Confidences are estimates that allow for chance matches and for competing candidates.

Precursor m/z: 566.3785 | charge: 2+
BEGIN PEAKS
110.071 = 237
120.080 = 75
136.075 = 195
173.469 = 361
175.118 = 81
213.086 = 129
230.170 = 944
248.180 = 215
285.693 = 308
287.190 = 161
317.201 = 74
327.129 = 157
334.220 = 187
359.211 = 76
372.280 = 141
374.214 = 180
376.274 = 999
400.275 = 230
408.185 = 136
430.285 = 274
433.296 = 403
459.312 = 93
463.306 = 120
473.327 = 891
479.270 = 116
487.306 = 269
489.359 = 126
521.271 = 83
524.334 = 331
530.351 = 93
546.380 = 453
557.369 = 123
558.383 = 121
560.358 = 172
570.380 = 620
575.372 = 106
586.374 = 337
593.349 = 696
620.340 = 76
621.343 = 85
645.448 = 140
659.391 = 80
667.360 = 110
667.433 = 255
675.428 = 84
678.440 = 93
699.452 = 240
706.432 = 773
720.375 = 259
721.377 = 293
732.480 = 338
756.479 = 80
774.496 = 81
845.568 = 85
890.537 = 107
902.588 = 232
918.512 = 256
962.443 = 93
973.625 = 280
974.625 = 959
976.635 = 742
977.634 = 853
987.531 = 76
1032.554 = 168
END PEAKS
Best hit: [+229.1629]-GLSVLGK[+229.1629] (99%)
Mods: a TMT 6/10/11-plex tag on the N-terminus and a TMT 6/10/11-plex tag on K7
Calculated monoisotopic mass: 1130.7429 Da
Error: -0.4 ppm
Matched intensity: 30%
Bond coverage: 6 of 6
Fragment annotation:
BEGIN PEAKS
110.071 = 237 = none
120.080 = 75 = none
136.075 = 195 = none
173.469 = 361 = none
175.118 = 81 = none
213.086 = 129 = none
230.170 = 944 = cleaved tag
248.180 = 215 = none
285.693 = 308 = none
287.190 = 161 = b1
317.201 = 74 = none
327.129 = 157 = none
334.220 = 187 = none
359.211 = 76 = none
372.280 = 141 = a2
374.214 = 180 = none
376.274 = 999 = y1
400.275 = 230 = b2
408.185 = 136 = none
430.285 = 274 = none
433.296 = 403 = y2
459.312 = 93 = a3
463.306 = 120 = none
473.327 = 891 = none
479.270 = 116 = none
487.306 = 269 = b3
489.359 = 126 = none
521.271 = 83 = none
524.334 = 331 = none
530.351 = 93 = none
546.380 = 453 = y3
557.369 = 123 = parent-H2O++
558.383 = 121 = a4
560.358 = 172 = none
570.380 = 620 = none
575.372 = 106 = none
586.374 = 337 = b4
593.349 = 696 = none
620.340 = 76 = none
621.343 = 85 = none
645.448 = 140 = y4
659.391 = 80 = none
667.360 = 110 = none
667.433 = 255 = none
675.428 = 84 = none
678.440 = 93 = none
699.452 = 240 = b5
706.432 = 773 = none
720.375 = 259 = none
721.377 = 293 = none
732.480 = 338 = y5
756.479 = 80 = b6
774.496 = 81 = none
845.568 = 85 = y6
890.537 = 107 = none
902.588 = 232 = none
918.512 = 256 = none
962.443 = 93 = none
973.625 = 280 = none
974.625 = 959 = none
976.635 = 742 = none
977.634 = 853 = none
987.531 = 76 = none
1032.554 = 168 = none
END PEAKS

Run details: Sample origin: Thermochaetoides thermophila. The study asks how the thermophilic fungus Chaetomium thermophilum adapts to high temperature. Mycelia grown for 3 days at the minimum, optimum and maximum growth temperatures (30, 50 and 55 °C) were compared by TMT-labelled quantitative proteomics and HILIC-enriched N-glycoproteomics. Sample conditions: strain: CGMCC 3.17990; material: mycelium; medium: CCM medium; time: 3 days growth; temperature: 30, 50 and 55 °C mixed in one TMT set; fraction: 9. Digest: trypsin. Instrument: Q Exactive Plus; fragmentation: HCD.